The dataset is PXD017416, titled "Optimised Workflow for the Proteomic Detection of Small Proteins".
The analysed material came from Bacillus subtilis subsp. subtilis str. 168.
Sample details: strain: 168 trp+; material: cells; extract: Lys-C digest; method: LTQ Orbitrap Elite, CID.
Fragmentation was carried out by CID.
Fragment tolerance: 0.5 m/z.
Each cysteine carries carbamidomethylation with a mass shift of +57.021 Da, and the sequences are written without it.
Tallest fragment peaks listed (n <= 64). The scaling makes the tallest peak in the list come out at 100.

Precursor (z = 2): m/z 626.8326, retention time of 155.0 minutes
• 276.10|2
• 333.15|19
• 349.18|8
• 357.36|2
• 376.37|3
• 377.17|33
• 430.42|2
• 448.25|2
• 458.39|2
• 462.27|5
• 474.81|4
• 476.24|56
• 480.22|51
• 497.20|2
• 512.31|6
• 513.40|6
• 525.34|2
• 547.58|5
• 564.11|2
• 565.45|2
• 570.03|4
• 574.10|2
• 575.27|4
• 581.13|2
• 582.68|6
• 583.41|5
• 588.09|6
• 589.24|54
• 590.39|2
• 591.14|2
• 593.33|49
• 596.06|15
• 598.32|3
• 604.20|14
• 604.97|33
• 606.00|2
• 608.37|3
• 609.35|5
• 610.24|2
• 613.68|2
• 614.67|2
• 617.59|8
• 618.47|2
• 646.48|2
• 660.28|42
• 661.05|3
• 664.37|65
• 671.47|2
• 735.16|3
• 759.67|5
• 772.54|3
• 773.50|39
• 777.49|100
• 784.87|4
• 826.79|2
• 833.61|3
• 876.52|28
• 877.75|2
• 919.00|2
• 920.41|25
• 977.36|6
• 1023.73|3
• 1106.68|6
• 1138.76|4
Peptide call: [Carbamyl]-ADFVIALFGEK
Estimated confidence: good, 90%
Alternatives: none found
Molecular formula: C59H89N13O17
Monoisotopic mass: 1251.6499 Da
Explained intensity: 76%
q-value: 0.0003
From protein: Uncharacterized protein YtoQ (ytoQ, O34305)
Protein's organism: Bacillus subtilis
Residues the ladder does not order: A1-D2
Labelled peaks: [(333.15, "y3"), (349.18, "a3"), (377.17, "b3"), (448.25, "a4"), (462.27, "y4-H2O"), (476.24, "b4"), (480.22, "y4"), (512.31, "y9 2+"), (575.27, "y5-H2O"), (589.24, "b5"), (590.39, "b5 isotope"), (593.33, "y5"), (660.28, "b6"), (664.37, "y6"), (773.50, "b7"), (777.49, "y7"), (876.52, "y8"), (920.41, "b8"), (977.36, "b9"), (1023.73, "y9"), (1106.68, "b10")]